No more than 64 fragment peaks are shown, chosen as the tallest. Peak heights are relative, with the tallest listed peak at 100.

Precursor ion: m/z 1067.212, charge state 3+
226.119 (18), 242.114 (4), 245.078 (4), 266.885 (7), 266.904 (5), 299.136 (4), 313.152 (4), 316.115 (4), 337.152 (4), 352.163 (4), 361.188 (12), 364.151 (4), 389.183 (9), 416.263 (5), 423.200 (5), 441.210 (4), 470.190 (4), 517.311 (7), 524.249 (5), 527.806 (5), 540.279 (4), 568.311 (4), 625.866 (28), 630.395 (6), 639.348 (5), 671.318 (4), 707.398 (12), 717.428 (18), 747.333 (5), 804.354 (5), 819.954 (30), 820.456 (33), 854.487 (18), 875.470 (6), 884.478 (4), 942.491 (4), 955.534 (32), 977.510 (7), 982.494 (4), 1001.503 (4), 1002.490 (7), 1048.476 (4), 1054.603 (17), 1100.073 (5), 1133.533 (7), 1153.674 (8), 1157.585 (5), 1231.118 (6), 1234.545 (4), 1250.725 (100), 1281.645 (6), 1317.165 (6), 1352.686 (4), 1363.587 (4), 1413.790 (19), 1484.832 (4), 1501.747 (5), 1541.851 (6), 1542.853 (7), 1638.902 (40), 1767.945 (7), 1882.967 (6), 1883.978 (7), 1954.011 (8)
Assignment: VVGPGSAATFDMIADEPGAYPVVTHSLTGALR, 99%
Modifications: none | Monoisotopic mass: 3198.6019 Da | Intensity explained: 80% | Protein: Copper-containing nitrite reductase (nirK, A0A0S4KZR4) | Residues: 259-290 | Organism: Candidatus Nitrospira | Termini: one end was not made by the enzyme
Peaks accounted for: {"PGA internal": 226.119, "PGS internal": 242.114, "DE internal": 245.078, "GPGS internal": 299.136, "PGSA internal": 313.152, "ADE internal": 316.115, "TFD internal": 364.151, "PGAY internal": 389.183, "y4": 416.263, "y5": 517.311, "y10(2+)": 527.806, "b7": 568.311, "y12(2+)": 625.866, "y6": 630.395, "b8": 639.348, "y13(2+)": 707.398, "y7": 717.428, "y16(2+)": 819.954, "y16(2+) M+1": 820.456, "y8": 854.487, "y17-H2O(2+)": 875.470, "y17(2+)": 884.478, "y9": 955.534, "y19(2+)": 977.510, "b11": 1002.490, "y10": 1054.603, "b12": 1133.533, "y11": 1153.674, "y12": 1250.725, "y13": 1413.790, "y14": 1484.832, "y15": 1541.851, "y15 M+1": 1542.853, "y16": 1638.902, "y17": 1767.945, "y18": 1882.967, "y18 M+1": 1883.978, "y19": 1954.011}

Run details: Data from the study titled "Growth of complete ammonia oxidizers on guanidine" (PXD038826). Sample origin: Candidatus Nitrospira inopinata. The protease here was trypsin. Instrument used: Q Exactive HF. Fragmentation used: HCD.